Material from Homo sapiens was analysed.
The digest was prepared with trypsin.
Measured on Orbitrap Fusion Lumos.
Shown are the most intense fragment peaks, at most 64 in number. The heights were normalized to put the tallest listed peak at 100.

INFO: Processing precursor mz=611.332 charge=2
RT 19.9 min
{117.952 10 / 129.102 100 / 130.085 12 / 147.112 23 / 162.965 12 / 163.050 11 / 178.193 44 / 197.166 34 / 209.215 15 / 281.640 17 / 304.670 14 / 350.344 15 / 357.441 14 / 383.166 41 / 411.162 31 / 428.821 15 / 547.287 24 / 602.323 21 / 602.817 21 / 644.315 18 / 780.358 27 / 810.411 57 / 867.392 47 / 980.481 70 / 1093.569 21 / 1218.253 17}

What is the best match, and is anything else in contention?
1. KILSHTEEHK: firm

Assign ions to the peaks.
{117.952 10 none / 129.102 100 y1-H2O / 130.085 12 y1-NH3 / 147.112 23 y1 / 162.965 12 none / 163.050 11 none / 178.193 44 none / 197.166 34 none / 209.215 15 none / 281.640 17 none / 304.670 14 none / 350.344 15 none / 357.441 14 none / 383.166 41 none / 411.162 31 none / 428.821 15 none / 547.287 24 y9^2+ / 602.323 21 precursor-H2O^2+ / 602.817 21 precursor-NH3^2+ / 644.315 18 none / 780.358 27 y6 / 810.411 57 none / 867.392 47 y7 / 980.481 70 y8 / 1093.569 21 y9 / 1218.253 17 none}